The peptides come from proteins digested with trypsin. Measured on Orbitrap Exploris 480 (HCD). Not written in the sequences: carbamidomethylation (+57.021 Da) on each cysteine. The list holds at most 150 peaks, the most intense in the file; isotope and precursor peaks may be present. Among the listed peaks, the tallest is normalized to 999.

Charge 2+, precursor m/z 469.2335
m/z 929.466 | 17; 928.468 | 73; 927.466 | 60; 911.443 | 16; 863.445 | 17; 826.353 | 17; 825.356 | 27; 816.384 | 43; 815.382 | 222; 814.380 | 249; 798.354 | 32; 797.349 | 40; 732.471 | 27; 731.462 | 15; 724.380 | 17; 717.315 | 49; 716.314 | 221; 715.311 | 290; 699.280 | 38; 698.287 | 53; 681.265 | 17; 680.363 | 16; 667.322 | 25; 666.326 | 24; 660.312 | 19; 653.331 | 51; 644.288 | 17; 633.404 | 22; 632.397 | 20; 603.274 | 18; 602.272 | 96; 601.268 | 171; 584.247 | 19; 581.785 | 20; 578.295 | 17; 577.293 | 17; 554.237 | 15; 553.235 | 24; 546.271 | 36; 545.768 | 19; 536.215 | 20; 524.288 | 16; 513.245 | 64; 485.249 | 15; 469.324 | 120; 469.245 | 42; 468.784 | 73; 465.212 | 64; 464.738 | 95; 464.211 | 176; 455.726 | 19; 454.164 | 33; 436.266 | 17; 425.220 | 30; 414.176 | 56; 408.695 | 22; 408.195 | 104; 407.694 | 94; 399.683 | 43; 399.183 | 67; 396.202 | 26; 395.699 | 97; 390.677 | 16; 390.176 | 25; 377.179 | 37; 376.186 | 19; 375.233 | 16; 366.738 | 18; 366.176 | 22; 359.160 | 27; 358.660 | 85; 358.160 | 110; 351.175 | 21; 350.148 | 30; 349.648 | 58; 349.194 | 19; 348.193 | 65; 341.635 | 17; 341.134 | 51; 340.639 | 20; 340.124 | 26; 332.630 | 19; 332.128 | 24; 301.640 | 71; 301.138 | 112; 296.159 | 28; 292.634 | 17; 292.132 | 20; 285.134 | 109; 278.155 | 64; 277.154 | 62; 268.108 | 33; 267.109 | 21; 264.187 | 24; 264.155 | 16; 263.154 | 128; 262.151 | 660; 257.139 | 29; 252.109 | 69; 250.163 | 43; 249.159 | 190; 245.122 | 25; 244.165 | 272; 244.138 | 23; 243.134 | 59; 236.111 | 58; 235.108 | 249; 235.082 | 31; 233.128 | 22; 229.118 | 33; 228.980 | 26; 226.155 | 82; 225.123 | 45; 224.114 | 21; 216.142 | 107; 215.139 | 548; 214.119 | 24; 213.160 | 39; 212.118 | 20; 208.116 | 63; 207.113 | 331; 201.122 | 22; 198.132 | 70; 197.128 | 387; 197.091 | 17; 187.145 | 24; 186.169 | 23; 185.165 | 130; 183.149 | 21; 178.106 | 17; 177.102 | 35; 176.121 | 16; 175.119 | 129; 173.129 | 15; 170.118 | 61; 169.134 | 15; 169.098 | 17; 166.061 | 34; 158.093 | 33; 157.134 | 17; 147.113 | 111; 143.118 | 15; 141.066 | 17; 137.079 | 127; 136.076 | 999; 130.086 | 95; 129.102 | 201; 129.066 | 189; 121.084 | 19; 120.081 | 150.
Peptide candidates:
* FHEVFMK	high, 90%
Theoretical neutral mass: 936.4528 Da; Precursor error: -0.3 ppm; Share of listed intensity explained: 11%; Bond coverage: 6 of 6; Stretches of unproven order: none
Peak assignments: 120.081 = immonium F | 121.084 = immonium F+i | 129.102 = y_1-18 | 130.086 = y_1-17 | 147.113 = y_1 | 257.139 = a_2 | 278.155 = y_2 | 285.134 = b_2 | 395.699 = y_6^2 | 396.202 = y_6^2+i | 408.195 = y_3-17 | 414.176 = b_3 | 425.220 = y_3 | 485.249 = a_4 | 513.245 = b_4 | 524.288 = y_4 | 653.331 = y_5 | 660.312 = b_5